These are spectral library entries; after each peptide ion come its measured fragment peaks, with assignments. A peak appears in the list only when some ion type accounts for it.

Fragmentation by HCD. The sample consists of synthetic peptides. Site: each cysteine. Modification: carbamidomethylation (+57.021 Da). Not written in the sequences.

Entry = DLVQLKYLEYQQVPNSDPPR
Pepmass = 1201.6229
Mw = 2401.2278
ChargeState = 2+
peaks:
228.135 ... 42 int(VQ)
328.188 ... 50 b3
369.225 ... 1000 y3
456.246 ... 117 b4
569.328 ... 114 b5
782.381 ... 470 y7
860.480 ... 104 b7
881.456 ... 69 y8
973.566 ... 69 b8
1009.516 ... 62 y9
1137.571 ... 42 y10
1138.565 ... 59 y10 iso1
1192.600 ... 76 precursor-H2O^2
1300.637 ... 91 y11
1429.663 ... 115 y12
1542.757 ... 96 y13
1620.869 ... 116 b13
1705.807 ... 117 y14
Chance of being right: 99%

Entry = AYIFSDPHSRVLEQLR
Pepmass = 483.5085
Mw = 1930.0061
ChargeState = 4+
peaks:
110.071 ... 67 immonium H
120.081 ... 322 immonium F
136.076 ... 453 immonium Y
175.119 ... 55 y1
207.112 ... 455 a2
233.164 ... 168 int(IF-CO)
235.107 ... 135 b2
261.160 ... 80 int(IF)
379.889 ... 88 y9^3
412.240 ... 226 y10^3
500.798 ... 79 y8^2
501.298 ... 87 y8^2 iso1
528.618 ... 76 y13^3
569.327 ... 132 y9^2
608.844 ... 54 y10-H2O^2
609.350 ... 61 y10-H2O^2 iso1
617.854 ... 1000 y10^2
675.366 ... 63 y11^2
718.884 ... 620 y12^2
792.418 ... 419 y13^2
Chance of being right: 99%

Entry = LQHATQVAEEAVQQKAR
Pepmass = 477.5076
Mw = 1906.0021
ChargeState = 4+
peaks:
110.071 ... 213 immonium H
143.118 ... 148 int(VA-CO)
155.081 ... 134 int(AT-H2O)
171.113 ... 122 int(VA)
173.092 ... 378 int(AT)
175.119 ... 248 y1
201.087 ... 435 int(AE)
209.103 ... 106 int(HA)
246.157 ... 262 y2
259.093 ... 128 int(EE)
307.176 ... 171 y5-NH3^2
312.118 ... 153 int(AEE-H2O)
330.128 ... 290 int(AEE)
340.178 ... 211 b6^2
365.222 ... 205 y6^2
374.251 ... 220 y3
379.208 ... 194 b3
400.741 ... 459 y7^2
401.165 ... 149 int(AEEA)
438.211 ... 143 int(QHAT)
450.246 ... 215 b4
456.256 ... 348 y8-H2O^2
465.262 ... 570 y8^2
502.310 ... 539 y4
520.778 ... 564 y9-H2O^2
529.782 ... 623 y9^2
533.281 ... 168 b5-H2O
551.292 ... 199 b5
565.300 ... 976 y10^2
613.343 ... 208 y5-NH3
614.833 ... 288 y11^2
630.369 ... 1000 y5
661.343 ... 293 b6-H2O
679.351 ... 636 b6
729.436 ... 464 y6
778.419 ... 159 b7
800.475 ... 515 y7
929.521 ... 303 y8
Chance of being right: 99%

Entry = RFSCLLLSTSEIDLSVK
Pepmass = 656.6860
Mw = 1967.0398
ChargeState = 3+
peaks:
120.081 ... 64 immonium F
129.102 ... 43 y1-H2O
147.112 ... 95 y1
171.075 ... 52 int(ST-H2O)
189.085 ... 56 int(ST)
217.081 ... 38 int(SE)
235.108 ... 40 int(FS)
332.666 ... 103 b5^2
333.211 ... 58 y3
389.206 ... 190 b6^2
445.747 ... 159 b7^2
446.301 ... 47 y4
480.260 ... 68 b8-H2O^2
487.265 ... 65 y9-H2O^2
489.263 ... 95 b8^2
496.273 ... 43 y9^2
530.783 ... 74 b9-H2O^2
551.240 ... 184 b4
561.326 ... 140 y5
574.304 ... 64 b10-H2O^2
636.329 ... 43 a5
650.681 ... 112 precursor-H2O^3
664.323 ... 697 b5
674.405 ... 334 y6
749.409 ... 73 a6
777.407 ... 1000 b6
803.454 ... 250 y7
862.494 ... 46 a7
890.486 ... 797 b7
959.514 ... 87 b8-H2O
973.511 ... 41 y9-H2O
977.530 ... 153 b8
991.532 ... 277 y9
1060.553 ... 42 b9-H2O
1078.562 ... 515 b9
1191.635 ... 154 y11
1294.658 ... 46 b11
Chance of being right: 99%